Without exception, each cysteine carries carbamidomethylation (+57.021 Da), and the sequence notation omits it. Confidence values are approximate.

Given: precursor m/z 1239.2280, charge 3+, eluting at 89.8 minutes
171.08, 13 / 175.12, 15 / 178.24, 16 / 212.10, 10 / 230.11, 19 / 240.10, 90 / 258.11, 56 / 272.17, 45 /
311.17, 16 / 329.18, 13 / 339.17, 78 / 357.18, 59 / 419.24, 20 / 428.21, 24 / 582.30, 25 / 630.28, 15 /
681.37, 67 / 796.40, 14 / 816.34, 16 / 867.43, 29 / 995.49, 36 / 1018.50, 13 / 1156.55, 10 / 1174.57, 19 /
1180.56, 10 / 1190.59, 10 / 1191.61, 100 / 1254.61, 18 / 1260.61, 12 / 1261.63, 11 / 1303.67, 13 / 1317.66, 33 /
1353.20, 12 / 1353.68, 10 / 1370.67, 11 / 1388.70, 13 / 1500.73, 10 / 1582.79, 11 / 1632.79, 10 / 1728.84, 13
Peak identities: 171.08 is b2; 175.12 is y1; 230.11 is a3; 240.10 is b3-H2O; 258.11 is b3; 272.17 is y2; 329.18 is a4; 339.17 is b4-H2O; 357.18 is b4; 419.24 is y3; 428.21 is b5; 582.30 is y4; 630.28 is b7; 681.37 is y5; 796.40 is y6; 816.34 is b9; 867.43 is y7; 995.49 is y8; 1191.61 is y10; 1317.66 is y12-H3PO4; 1370.67 is b14
Putative peptide: (ac)-AGSVADSDAVVKLDDGHLNNS(ph)LGS(ph)PVQADVYFPR [98%]
Molecular formula: C154H241N43O60P2
Theoretical neutral mass: 3714.6604 Da
Backbone bonds with an ion: 16 of 33
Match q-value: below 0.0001
Protein: Galectin-related protein (Lgalsl, Q8VED9)
Species: Mus musculus

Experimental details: Derived from Mus musculus. Recorded for this sample: strain: C57; material: sensorimotor cortex homogenate; treatment: alpha-synuclein preformed fibrils; time: 3 months post-injection; extract: phosphopeptide enrichment (PolyMAC). Proteolytic enzyme: trypsin. The peptide ions were fragmented by HCD; the mass spectrometer was Orbitrap Fusion Lumos.